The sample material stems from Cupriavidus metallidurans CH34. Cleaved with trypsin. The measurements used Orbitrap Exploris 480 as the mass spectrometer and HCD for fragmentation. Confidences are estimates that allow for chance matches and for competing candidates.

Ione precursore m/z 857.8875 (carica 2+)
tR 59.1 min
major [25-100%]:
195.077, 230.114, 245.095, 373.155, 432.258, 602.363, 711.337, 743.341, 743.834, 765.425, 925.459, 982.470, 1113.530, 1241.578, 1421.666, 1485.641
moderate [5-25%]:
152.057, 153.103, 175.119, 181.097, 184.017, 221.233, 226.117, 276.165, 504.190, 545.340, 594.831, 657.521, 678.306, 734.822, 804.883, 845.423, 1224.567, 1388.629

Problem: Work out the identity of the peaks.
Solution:
- 175.119: y1
- 276.165: y2
- 432.258: y4
- 545.340: y5
- 602.363: y6
- 765.425: y7
- 925.459: y8
- 982.470: y9
- 1113.530: y10
- 1241.578: y11
- 1388.629: y12
- 743.341: y13^2
- 230.114: b2
- 1224.567: y11-17
- 1421.666: y13-64
- 711.337: y13-64^2
- 734.822: y13-17^2
- 226.117: int(QP)
- 245.095: int(PM[+15.9949])
- 373.155: int(QPM[+15.9949])

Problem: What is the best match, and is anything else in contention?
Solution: TQPM[+15.9949]QMGC[+57.0215]YGIGVTR [almost certain, 99%]

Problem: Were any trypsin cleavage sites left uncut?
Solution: No site was missed.

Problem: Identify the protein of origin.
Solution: Proline--tRNA ligase (proS, Q1LIQ4), residues 437 to 451.